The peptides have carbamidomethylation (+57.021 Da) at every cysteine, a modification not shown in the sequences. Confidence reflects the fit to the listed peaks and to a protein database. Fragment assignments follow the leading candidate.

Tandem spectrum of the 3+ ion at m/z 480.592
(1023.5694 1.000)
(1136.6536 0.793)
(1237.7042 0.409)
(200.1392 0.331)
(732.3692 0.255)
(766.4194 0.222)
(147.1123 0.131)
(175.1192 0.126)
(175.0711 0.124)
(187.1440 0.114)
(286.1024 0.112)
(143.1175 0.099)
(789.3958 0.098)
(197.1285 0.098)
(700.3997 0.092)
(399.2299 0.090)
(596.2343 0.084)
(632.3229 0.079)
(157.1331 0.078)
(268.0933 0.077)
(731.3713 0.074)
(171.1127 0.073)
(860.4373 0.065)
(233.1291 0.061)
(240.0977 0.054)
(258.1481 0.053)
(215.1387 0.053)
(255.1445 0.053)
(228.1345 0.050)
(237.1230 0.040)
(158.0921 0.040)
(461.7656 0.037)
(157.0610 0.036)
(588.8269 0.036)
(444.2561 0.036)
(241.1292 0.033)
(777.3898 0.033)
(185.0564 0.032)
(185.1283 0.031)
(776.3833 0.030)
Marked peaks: 175.1192 [y1+ +R], 444.2561 [y4+ +TAP], 766.4194 [y7+ +PPQ], 461.7656 [y8++ +R], 1023.5694 [y9+ +T], 1136.6536 [y10+ +L], 1237.7042 [y11+ +T], 158.0921 [y1-NH3+], 255.1445 [y2-NH3+], 185.0564 [b2-H2O+], 286.1024 [b3-H2O+], 175.0711 [a2+], 187.1440 [int TL-CO], 197.1285 [int TL-H2O], 215.1387 [int TL]
Best hit: DSTLTRPPQTAPR
Probability: 99%
PTMs: none | Theoretical neutral mass: 1438.7528 Da | Explained intensity: 61% | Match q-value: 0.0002 | Protein match: DMAP1-binding domain-containing protein (dip-2, A0A061AD00) | Residues: 157-169

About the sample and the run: The sample is from Caenorhabditis elegans. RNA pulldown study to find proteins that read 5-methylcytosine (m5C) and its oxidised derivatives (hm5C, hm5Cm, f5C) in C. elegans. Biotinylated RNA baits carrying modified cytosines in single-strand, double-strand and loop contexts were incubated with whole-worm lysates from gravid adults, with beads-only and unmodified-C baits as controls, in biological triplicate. The sample: material: whole worm lysate, RNA bait pulldown; time: gravid adult; medium: NGM plates with E. coli HB101. The digesting enzyme was trypsin. Tandem mass spectra were obtained on Q Exactive. The peak lists were processed by MaxQuant, which moves fragments of known charge to their 1+ m/z.